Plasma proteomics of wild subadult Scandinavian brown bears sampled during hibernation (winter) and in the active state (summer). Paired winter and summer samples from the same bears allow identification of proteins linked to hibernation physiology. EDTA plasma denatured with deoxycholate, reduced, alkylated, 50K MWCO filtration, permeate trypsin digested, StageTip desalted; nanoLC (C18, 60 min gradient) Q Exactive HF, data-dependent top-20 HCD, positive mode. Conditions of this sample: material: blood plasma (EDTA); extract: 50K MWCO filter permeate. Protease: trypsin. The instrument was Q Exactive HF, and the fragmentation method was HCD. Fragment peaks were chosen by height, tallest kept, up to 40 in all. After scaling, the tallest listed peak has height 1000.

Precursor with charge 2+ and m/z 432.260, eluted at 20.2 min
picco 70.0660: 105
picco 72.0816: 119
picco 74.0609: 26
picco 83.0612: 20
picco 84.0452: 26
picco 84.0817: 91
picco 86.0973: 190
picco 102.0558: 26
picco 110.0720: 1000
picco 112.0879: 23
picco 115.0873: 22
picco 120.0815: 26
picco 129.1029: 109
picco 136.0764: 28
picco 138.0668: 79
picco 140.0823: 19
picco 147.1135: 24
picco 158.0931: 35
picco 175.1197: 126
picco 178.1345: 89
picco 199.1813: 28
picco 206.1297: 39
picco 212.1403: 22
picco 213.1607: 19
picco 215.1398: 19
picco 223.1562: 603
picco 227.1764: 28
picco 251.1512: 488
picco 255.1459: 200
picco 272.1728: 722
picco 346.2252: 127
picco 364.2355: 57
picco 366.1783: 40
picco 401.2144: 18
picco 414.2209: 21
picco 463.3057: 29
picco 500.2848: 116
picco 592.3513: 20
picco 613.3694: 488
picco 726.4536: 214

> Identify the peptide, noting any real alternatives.
HLIVEPR
Confidence: 0.99
Alternatives: none found

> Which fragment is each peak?
70.07 is imm P | 72.08 is imm V | 84.05 is imm E-H2O | 86.10 is imm L/I | 102.06 is imm E | 110.07 is imm H | 112.09 is imm R-NH3 | 158.09 is y1-NH3 | 175.12 is y1 | 199.18 is int LI-CO | 213.16 is int IV | 223.16 is a2 | 227.18 is int LI | 251.15 is b2 | 255.15 is y2-NH3 | 272.17 is y2 | 346.23 is b3-H2O | 364.24 is b3 | 401.21 is y3 | 463.31 is b4 | 500.28 is y4 | 592.35 is b5 | 613.37 is y5 | 726.45 is y6

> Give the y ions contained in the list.
y1, y2, y3, y4, y5 and y6.

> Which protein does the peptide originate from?
LOW QUALITY PROTEIN: complement factor H-like (LOC103669361, A0A384CM87, Ursus maritimus), residues 97 to 103.